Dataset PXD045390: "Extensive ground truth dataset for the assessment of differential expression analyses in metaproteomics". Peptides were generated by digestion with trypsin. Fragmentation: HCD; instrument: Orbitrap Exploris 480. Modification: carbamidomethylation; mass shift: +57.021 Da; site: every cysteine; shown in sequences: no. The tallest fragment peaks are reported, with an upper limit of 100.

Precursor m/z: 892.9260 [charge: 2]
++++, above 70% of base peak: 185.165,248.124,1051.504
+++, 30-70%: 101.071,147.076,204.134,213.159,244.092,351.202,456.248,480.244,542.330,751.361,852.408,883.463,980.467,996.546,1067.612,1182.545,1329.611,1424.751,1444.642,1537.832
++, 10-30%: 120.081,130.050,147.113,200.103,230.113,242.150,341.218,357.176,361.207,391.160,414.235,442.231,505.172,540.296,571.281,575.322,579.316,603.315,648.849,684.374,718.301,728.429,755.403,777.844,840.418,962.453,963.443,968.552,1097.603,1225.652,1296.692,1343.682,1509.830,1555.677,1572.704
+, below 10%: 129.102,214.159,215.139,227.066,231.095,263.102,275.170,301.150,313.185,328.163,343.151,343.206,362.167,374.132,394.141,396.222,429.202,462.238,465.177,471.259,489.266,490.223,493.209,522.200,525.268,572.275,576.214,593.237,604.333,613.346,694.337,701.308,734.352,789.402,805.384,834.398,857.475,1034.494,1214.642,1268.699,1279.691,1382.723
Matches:
- VIQDFMAQTGDVEFGK - 99%
Mods: none
Calculated mass: 1783.8451 Da
Precursor error: -4.3 ppm
Bonds covered: 14 of 15
Stretches of unproven order: V1-I2
Peak identities: {"101.07": "Q immonium", "120.08": "F immonium", "129.10": "y1-H2O", "147.11": "y1", "185.17": "a2", "200.10": "int AQ", "204.13": "y2", "213.16": "b2", "230.11": "int QT", "242.15": "int IQ", "244.09": "int QD", "263.10": "int DF", "301.15": "int AQT", "341.22": "b3", "351.20": "y3", "357.18": "int IQD", "391.16": "int QDF", "394.14": "int DFM", "456.25": "b4", "462.24": "y4-H2O", "465.18": "int DFMA", "480.24": "y4", "522.20": "int QDFM", "575.32": "a5", "579.32": "y5", "603.32": "b5", "694.34": "y6", "734.35": "b6", "751.36": "y7", "777.84": "y14-H2O++", "805.38": "b7", "834.40": "y8-H2O", "852.41": "y8", "962.45": "y9-H2O", "963.44": "y9-NH3", "980.47": "y9", "1034.49": "b9", "1051.50": "y10", "1182.55": "y11", "1329.61": "y12", "1444.64": "y13", "1555.68": "y14-NH3", "1572.70": "y14"}
Likely also present: RLDADLAQITQAQITQ (2+, m/z 892.98): y1 147.08, y2 248.12, y3 361.21, y4 489.27, b5 571.28, b7 755.40, b8 883.46, b9 996.55, b11 1225.65, b12 1296.69, b13 1424.75, b14 1537.83